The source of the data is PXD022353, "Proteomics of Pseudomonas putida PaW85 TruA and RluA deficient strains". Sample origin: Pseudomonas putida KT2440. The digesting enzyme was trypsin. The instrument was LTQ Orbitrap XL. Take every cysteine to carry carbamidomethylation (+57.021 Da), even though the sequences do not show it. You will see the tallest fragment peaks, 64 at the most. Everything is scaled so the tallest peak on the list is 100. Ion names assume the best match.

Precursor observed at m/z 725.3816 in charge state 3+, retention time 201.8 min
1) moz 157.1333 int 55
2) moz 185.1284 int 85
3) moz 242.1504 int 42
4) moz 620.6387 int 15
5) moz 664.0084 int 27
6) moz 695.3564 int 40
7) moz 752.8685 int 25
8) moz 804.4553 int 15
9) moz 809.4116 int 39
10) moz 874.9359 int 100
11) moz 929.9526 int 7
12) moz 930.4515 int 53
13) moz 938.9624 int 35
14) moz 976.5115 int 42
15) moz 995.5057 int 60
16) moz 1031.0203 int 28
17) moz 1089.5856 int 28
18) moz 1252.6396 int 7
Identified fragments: a2 157.1333, b2 185.1284, int LQ 242.1504, y17^3+ 664.0084, y12^2+ 695.3564, y13^2+ 752.8685, y7 804.4553, y14^2+ 809.4116, y15^2+ 874.9359, y16-18^2+ 929.9526, y16-17^2+ 930.4515, y16^2+ 938.9624, y9 976.5115, y17^2+ 995.5057, y18^2+ 1031.0203, y10 1089.5856, y11 1252.6396
Proposed peptide: LALQMIDHYLGDTLRETGK, about even, 50%; alternatively IALQMIDHYLGDTLRETGK, about even, 50%
Neutral mass: 2173.123 Da